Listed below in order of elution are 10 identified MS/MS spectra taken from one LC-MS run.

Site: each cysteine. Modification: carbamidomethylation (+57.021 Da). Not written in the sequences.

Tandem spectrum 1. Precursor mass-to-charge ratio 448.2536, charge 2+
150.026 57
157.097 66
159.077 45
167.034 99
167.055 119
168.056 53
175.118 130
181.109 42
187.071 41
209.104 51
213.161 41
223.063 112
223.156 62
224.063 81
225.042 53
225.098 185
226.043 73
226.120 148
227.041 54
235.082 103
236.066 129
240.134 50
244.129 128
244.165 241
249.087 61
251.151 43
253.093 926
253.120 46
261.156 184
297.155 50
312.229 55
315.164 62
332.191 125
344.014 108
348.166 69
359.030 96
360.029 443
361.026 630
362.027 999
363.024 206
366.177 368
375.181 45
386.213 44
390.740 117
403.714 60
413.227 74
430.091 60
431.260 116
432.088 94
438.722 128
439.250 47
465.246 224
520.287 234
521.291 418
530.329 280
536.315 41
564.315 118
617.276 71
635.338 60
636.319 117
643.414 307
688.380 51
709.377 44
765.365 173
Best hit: DHIVVANK
Confidence: very strong
Intensity explained: 36%
Protein match: tRNA modification GTPase MnmE (mnmE, O67030)
Neutral mass: 894.493 Da
Fragment assignments: a2 (225.098), b2-H2O (235.082), y2-NH3 (244.129), b2 (253.093), y2 (261.156), int(IVV) (312.229), y3-NH3 (315.164), y3 (332.191), b3-H2O (348.166), b3 (366.177), y7++ (390.740), y4 (431.260), prec-H2O++ (439.250), b4 (465.246), y5 (530.329), b5 (564.315), y6 (643.414)

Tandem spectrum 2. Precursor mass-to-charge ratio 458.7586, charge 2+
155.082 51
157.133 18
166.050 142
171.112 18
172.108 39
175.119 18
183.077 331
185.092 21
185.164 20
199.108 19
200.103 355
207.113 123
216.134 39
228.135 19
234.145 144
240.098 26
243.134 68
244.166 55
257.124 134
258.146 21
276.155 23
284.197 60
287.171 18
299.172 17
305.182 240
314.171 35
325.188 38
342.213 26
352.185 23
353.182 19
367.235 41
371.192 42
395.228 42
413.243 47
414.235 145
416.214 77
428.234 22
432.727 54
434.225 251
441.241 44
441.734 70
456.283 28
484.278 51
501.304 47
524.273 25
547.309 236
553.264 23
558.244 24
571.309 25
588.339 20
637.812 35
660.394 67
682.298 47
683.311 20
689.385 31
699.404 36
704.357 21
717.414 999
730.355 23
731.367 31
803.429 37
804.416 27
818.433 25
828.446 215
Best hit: INTSPGISK
Confidence: strong
Intensity explained: 10%
Protein match: Sulphur oxidation protein SoxZ domain-containing protein (aq_1809, O67674)
Neutral mass: 915.503 Da
Fragment assignments: y2-H2O (216.134), b2 (228.135), y2 (234.145), b4 (416.214), y5-NH3 (484.278), y5 (501.304), b6-NH3 (553.264), y6-NH3 (571.309), y6 (588.339), y7 (689.385), y8 (803.429)

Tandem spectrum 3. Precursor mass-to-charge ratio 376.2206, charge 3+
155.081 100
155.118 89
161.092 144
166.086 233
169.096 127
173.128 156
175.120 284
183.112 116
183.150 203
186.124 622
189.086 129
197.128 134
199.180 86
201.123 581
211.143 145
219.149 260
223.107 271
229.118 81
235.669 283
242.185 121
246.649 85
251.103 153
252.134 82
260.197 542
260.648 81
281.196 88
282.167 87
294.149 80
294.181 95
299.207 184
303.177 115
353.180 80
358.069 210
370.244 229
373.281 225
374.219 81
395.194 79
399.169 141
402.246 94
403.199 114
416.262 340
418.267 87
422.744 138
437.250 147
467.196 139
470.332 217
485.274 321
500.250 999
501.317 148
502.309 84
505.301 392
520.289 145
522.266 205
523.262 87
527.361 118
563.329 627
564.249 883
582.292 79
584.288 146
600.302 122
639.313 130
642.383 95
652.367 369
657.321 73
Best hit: KAVADDGPILK
Confidence: very strong
Intensity explained: 22%
Protein match: Large ribosomal subunit protein uL22 (rplV, O66436)
Neutral mass: 1125.640 Da
Fragment assignments: b2-NH3 (183.112), y4++ (235.669), y2-H2O (242.185), y2 (260.197), b3-H2O (281.196), b3 (299.207), b4 (370.244), y3 (373.281), y4 (470.332), b5 (485.274), y5 (527.361), b6-H2O (582.292), b6 (600.302), b7-H2O (639.313), y6 (642.383), b7 (657.321)

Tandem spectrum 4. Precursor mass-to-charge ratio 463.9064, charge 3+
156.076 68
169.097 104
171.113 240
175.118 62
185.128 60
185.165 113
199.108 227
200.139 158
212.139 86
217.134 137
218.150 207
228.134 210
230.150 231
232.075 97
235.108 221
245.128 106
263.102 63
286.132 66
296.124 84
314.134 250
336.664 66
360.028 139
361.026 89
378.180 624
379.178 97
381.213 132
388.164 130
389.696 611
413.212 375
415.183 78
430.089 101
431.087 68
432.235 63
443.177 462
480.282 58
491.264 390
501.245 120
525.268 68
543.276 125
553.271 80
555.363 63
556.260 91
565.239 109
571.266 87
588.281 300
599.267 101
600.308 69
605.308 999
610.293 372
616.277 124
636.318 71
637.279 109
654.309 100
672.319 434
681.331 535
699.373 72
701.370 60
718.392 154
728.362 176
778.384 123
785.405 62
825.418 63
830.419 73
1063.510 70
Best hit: TKPTDELNICAK
Confidence: very strong
Intensity explained: 47%
Protein match: NADH dehydrogenase I chain G (nuoG, O66748)
Neutral mass: 1388.697 Da
Fragment assignments: y2-H2O (200.139), b2-H2O (212.139), y2 (218.150), b2 (230.150), int(PTD-H2O) (296.124), int(PTD) (314.134), b6++ (336.664), y3 (378.180), int(NIC) (388.164), int(PTDE) (443.177), y4 (491.264), b5-H2O (525.268), b5 (543.276), int(PTDEL) (556.260), y5-NH3 (588.281), y5 (605.308), y11-NH3++ (636.318), b6-H2O (654.309), b6 (672.319), y6-NH3 (701.370), y6 (718.392), b7 (785.405), y9 (1063.510)

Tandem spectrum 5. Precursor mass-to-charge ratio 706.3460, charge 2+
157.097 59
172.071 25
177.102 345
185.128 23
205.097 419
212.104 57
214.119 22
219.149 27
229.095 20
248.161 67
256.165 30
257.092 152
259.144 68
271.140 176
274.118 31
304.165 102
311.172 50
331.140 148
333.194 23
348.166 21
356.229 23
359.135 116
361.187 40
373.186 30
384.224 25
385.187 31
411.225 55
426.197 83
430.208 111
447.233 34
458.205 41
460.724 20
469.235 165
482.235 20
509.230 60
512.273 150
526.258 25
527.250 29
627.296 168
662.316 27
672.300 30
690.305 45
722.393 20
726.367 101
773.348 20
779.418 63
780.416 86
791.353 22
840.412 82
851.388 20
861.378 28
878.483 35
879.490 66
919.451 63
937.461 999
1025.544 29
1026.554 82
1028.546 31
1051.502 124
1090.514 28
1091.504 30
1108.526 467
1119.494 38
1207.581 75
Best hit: GFVGNPNVDTYTK
Confidence: very strong
Intensity explained: 73%
Protein match: 33 kDa chaperonin (hslO, O67810)
Neutral mass: 1410.677 Da
Fragment assignments: int(VG) (157.097), int(GN) (172.071), a2 (177.102), b2 (205.097), int(NP) (212.104), int(NV) (214.119), y2 (248.161), int(VGN) (271.140), b3 (304.165), int(PNV) (311.172), a4 (333.194), b4 (361.187), y3 (411.225), int(PNVD) (426.197), b5-NH3 (458.205), y8-NH3++ (460.724), y8++ (469.235), y4 (512.273), y9++ (526.258), int(PNVDT) (527.250), y5 (627.296), int(PNVDTY) (690.305), y6 (726.367), y7 (840.412), y8-H2O (919.451), y8 (937.461), y9 (1051.502), y10-H2O (1090.514), y10-NH3 (1091.504), y10 (1108.526), y11 (1207.581)

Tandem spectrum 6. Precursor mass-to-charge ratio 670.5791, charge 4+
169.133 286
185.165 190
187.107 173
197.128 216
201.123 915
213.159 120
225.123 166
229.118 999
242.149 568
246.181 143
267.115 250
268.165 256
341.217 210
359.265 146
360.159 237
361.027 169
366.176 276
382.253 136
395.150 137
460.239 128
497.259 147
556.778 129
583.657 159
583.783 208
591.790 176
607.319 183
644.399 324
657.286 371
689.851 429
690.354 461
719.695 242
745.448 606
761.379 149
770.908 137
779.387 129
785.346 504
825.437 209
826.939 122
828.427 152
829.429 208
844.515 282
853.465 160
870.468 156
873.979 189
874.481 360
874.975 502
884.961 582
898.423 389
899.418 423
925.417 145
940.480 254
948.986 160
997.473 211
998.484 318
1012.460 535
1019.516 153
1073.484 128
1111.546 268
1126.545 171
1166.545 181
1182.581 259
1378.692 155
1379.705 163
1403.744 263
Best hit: VEMYPCHIASLPVAVNIQCHANR
Confidence: very strong
Intensity explained: 43%
Protein match: Fumarate hydratase (Fumarase) (fumB, O67654)
Neutral mass: 2678.287 Da
Fragment assignments: a2 (201.123), b2 (229.118), int(PVA) (268.165), b3 (360.159), int(PCH) (395.150), y12+++ (460.239), y4 (497.259), y10++ (591.790), y5 (657.286), y12++ (689.851), y12++ 13C (690.354), y19+++ (719.695), y6 (785.346), y15++ (825.437), y7 (898.423), y7 13C (899.418), y8 (1012.460), y9 (1111.546), y10 (1182.581), y12 (1378.692), y12 13C (1379.705)
Looks chimeric with: IQVEHPVSEM(+15.99)VTGIDIVK, charge 3, m/z 670.69; its peaks: b2 (242.149), y2 (246.181), b3 (341.217), y3 (359.265), b5 (607.319), y6 (644.399), y7 (745.448), y8 (844.515), b9 (1019.516), b10 (1166.545), y13 (1403.744)

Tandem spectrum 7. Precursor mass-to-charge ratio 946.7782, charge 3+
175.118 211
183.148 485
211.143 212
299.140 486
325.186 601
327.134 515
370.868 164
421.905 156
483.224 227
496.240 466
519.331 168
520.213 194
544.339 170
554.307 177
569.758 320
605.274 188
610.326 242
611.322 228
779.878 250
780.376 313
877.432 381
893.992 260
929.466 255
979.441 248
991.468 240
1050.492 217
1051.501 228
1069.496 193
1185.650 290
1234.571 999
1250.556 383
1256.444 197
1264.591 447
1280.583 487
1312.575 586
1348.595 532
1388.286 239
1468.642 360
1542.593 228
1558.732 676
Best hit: NPHPNFAVGGM(+15.99)AAPINPESDTAINMEK
Confidence: strong
Intensity explained: 41%
Protein match: Hydrogenase large subunit (mbhL2, O67092)
Neutral mass: 2837.313 Da
Fragment assignments: int(PIN) (325.186), b10++ (496.240), b11++ (569.758), b12++ (605.274), y14++ (779.878), y14++ 13C (780.376), b8 (877.432), b10 (991.468), y11 (1234.571), b13 (1280.583), y12 (1348.595), y14 (1558.732)

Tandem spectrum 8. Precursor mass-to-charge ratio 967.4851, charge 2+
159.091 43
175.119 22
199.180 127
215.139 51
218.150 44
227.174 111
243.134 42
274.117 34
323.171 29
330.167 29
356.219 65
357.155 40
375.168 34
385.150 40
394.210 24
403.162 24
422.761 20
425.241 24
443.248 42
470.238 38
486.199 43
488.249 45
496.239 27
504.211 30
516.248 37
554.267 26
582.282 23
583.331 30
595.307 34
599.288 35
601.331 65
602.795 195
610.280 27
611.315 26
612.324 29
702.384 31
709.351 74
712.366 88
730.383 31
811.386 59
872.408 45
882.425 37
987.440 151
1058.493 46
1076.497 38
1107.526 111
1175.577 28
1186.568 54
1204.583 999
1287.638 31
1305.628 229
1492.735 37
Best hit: LLESWTPPQASEVYDAK
Confidence: very strong
Intensity explained: 79%
Protein match: Penicillin-binding protein 1A (mrcA, O66874)
Neutral mass: 1932.956 Da
Fragment assignments: W immonium (159.091), a2 (199.180), int(LE-CO) (215.139), y2 (218.150), b2 (227.174), int(LE) (243.134), int(SW) (274.117), int(PPQ) (323.171), int(LES) (330.167), b3 (356.219), int(SWT-H2O) (357.155), int(SWT) (375.168), int(ESW-H2O) (385.150), int(PPQA) (394.210), int(ESW) (403.162), b4-H2O (425.241), b4 (443.248), y4 (496.239), int(ESWT) (504.211), int(LESW) (516.248), y10++ (554.267), y5 (595.307), y11++ (602.795), int(PPQASE) (610.280), b5-H2O (611.315), a6 (702.384), b6-H2O (712.366), b6 (730.383), y7 (811.386), y8 (882.425), y10 (1107.526), y11-H2O (1186.568), y11 (1204.583), y12-H2O (1287.638), y12 (1305.628)

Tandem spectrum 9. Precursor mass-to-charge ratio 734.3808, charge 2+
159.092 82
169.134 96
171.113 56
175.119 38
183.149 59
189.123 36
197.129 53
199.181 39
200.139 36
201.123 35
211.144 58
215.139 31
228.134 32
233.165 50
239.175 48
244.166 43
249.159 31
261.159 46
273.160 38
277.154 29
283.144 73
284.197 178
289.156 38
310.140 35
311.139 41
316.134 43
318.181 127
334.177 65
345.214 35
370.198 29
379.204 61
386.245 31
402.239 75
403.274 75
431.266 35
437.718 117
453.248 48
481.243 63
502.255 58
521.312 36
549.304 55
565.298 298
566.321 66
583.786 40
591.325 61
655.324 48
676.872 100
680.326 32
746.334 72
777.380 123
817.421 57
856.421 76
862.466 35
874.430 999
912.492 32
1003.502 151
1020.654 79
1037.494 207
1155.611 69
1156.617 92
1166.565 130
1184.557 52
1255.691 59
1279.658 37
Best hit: LGLFYPPDPSSFK
Confidence: very strong
Intensity explained: 51%
Protein match: D-lactate dehydrogenase (dld1, O67645)
Neutral mass: 1466.747 Da
Fragment assignments: b2 (171.113), int(LF-CO) (233.165), int(LF) (261.159), y2-NH3 (277.154), int(FY-CO) (283.144), b3 (284.197), int(PPD) (310.140), int(FY) (311.139), int(GLF) (318.181), b4 (431.266), y8++ (437.718), int(GLFY) (481.243), y5 (565.298), y6 (680.326), y7 (777.380), y8-H2O (856.421), y8 (874.430), y9 (1037.494), y10 (1184.557)

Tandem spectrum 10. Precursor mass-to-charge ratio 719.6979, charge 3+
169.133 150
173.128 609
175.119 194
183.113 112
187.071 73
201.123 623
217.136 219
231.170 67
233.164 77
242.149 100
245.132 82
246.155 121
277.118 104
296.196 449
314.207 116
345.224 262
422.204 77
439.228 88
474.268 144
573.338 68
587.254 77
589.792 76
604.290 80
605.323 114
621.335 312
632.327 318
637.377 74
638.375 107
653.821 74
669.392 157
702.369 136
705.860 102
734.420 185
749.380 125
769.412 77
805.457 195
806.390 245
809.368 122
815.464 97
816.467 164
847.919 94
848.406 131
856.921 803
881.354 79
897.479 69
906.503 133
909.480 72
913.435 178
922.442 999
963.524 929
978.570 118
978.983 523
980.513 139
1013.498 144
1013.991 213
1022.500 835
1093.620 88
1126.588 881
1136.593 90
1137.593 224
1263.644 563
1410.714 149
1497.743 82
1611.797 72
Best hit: ISIMTNSFHYGTAIFEGIR
Confidence: very strong
Intensity explained: 76%
Protein match: Probable branched-chain-amino-acid aminotransferase (ilvE, O67733)
Neutral mass: 2156.072 Da
Fragment assignments: a2 (173.128), y1 (175.119), b2-H2O (183.113), int(EG) (187.071), b2 (201.123), int(IM-CO) (217.136), int(IM) (245.132), int(FE) (277.118), b3-H2O (296.196), b3 (314.207), y3 (345.224), y4 (474.268), y5 (621.335), y11++ (632.327), y12++ (705.860), y6 (734.420), y13++ (749.380), y7 (805.457), y15-H2O++ (847.919), y15-NH3++ (848.406), y15++ (856.921), y8 (906.503), y16-H2O++ (913.435), y16++ (922.442), y9 (963.524), y17++ (978.983), y18-NH3++ (1013.991), y18++ (1022.500), y10 (1126.588), y11 (1263.644), y12 (1410.714), y13 (1497.743), y14 (1611.797)

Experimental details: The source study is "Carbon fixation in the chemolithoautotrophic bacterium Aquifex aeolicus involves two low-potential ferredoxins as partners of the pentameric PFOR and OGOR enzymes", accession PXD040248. The sample was sourced from Aquifex aeolicus. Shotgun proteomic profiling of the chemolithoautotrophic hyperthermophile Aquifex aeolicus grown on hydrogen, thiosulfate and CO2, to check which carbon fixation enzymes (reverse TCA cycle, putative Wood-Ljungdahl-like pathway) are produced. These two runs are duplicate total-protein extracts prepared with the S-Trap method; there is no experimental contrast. The sample: strain: VF5; material: cells; medium: SME mineral medium with thiosulfate under H2/CO2; time: late exponential phase; extract: total protein extract (5% SDS), S-Trap digestion. Enzyme: trypsin. Which instrument and fragmentation? Q Exactive and HCD.